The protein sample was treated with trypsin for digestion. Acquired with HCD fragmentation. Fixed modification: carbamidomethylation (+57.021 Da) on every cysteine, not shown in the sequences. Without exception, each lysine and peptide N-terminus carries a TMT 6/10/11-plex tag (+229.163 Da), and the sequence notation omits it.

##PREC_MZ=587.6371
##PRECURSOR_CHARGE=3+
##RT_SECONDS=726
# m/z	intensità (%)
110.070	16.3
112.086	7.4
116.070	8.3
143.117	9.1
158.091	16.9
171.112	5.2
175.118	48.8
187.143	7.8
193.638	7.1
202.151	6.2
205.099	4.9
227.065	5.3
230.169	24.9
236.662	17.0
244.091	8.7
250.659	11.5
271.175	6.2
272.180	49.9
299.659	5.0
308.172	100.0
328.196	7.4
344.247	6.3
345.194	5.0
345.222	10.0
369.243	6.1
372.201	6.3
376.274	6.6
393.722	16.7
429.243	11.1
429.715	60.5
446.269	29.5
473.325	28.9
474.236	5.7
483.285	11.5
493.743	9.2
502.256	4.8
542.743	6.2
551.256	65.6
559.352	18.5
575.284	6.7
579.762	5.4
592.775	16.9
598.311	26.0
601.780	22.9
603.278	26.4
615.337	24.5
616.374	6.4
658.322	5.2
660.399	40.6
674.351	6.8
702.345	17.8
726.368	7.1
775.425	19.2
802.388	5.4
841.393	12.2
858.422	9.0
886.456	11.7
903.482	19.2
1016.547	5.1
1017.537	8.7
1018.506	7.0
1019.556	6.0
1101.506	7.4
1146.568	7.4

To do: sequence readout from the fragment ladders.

Precursor: m/z 587.6371; charge: 3+; neutral mass: 1759.889 Da.

y series (read from the C-terminus; start 19.018, water plus a proton):
y1 175.118: +156.100 = R
y3 345.222: +170.104 = perhaps A + V, or G + L/I (order unknown)
y4 446.269: +101.047 = T
y5 559.352: +113.083 = L/I
y6 660.399: +101.047 = T
y7 775.425: +115.026 = D
y8 903.482: +128.057 = Q
y9 1018.506: +115.024 = D
y10 1146.568: +128.062 = Q
Intact peptide (MH+) less the final y ion: 614.33 = a gap (residues unknown)

The b series goes from the N-terminus, and its starting value is a proton (1.007):
b? 615.337: +614.330 = a gap (residues unknown)
b? 858.422: +243.085 = perhaps D + Q, or E + N, or G + W (order unknown)
b? 1101.506: +243.084 = perhaps D + Q, or E + N, or G + W (order unknown)

The steps fix (614.330 Da)QDQDTLT(170.104 Da)R, where a mass stands for residues that they leave open. Leu and Ile weigh the same, so both are written L.

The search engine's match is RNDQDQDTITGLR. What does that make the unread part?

[TMT6plex]-RND weighs 614.334, for the gap of 614.330.
GL weighs 170.106, for the gap of 170.104.
Whole peptide: calculated 1759.902 Da, measured 1759.889.

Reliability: 0.99
Interpreted peaks: 175.118 [y(1) +R], 345.222 [y(3) +GL], 446.269 [y(4) +T], 559.352 [y(5) +I], 660.399 [y(6) +T], 775.425 [y(7) +D], 903.482 [y(8) +Q], 1018.506 [y(9) +D], 1146.568 [y(10) +Q], 193.638 [b(1) 2+ +R], 250.659 [b(2) 2+ +N], 615.337 [b(3) +D], 308.172 [b(3) 2+], 372.201 [b(4) 2+ +Q], 858.422 [b(5) +D], 429.715 [b(5) 2+], 493.743 [b(6) 2+ +Q], 1101.506 [b(7) +D], 551.256 [b(7) 2+], 601.780 [b(8) 2+ +T], 658.322 [b(9) 2+ +I], 158.091 [y(1)-NH3], 271.175 [y(2)-NH3], 328.196 [y(3)-NH3], 429.243 [y(4)-NH3], 886.456 [y(8)-NH3], 483.285 [b(2)-NH3], 598.311 [b(3)-NH3], 299.659 [b(3)-NH3 2+], 726.368 [b(4)-NH3], 841.393 [b(5)-NH3], 542.743 [b(7)-NH3 2+], 592.775 [b(8)-H2O 2+], 143.117 [internal GL-CO], 171.112 [internal GL], 244.091 [internal DQ], 112.086 [immonium R-NH3], 230.169 [tag ion]